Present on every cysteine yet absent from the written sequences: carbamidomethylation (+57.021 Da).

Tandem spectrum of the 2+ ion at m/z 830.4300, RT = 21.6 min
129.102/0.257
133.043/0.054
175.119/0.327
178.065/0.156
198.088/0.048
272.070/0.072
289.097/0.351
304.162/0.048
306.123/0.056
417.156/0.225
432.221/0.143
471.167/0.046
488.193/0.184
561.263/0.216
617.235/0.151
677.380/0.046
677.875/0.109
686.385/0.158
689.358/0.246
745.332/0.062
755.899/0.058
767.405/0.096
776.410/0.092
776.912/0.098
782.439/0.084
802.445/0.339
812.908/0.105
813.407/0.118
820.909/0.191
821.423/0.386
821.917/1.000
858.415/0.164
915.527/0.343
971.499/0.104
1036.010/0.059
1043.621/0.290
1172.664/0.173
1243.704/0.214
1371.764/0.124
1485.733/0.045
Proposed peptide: CQQAEKILKEQER
Match probability: 0.99
Alternative assignments: n/a
Calculated monoisotopic mass: 1658.8410 Da
Share of listed intensity explained: 80%
Bond coverage: 11 of 12
Protein: Stress-induced-phosphoprotein 1 (STIP1, P31948)
Species: Homo sapiens
Assignments: 133.043 -> a1; 175.119 -> y1; 272.070 -> b2-NH3; 289.097 -> b2; 304.162 -> y2; 417.156 -> b3; 432.221 -> y3; 471.167 -> b4-NH3; 488.193 -> b4; 561.263 -> y4; 617.235 -> b5; 677.380 -> y11-H2O++; 677.875 -> y11-NH3++; 686.385 -> y11++; 689.358 -> y5; 745.332 -> b6; 802.445 -> y6; 821.423 -> p-H2O++; 821.917 -> p-NH3++; 858.415 -> b7; 915.527 -> y7; 971.499 -> b8; 1043.621 -> y8; 1172.664 -> y9; 1243.704 -> y10; 1371.764 -> y11; 1485.733 -> b12

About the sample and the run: In terms of species, the sample is from Homo sapiens. Recorded for this sample: strain: K562; material: cytoplasmic fraction; extract: total protein; method: nanoLC-MS/MS Q Exactive Plus, data-dependent. Proteolysis: trypsin. The experiment used HCD for fragmentation.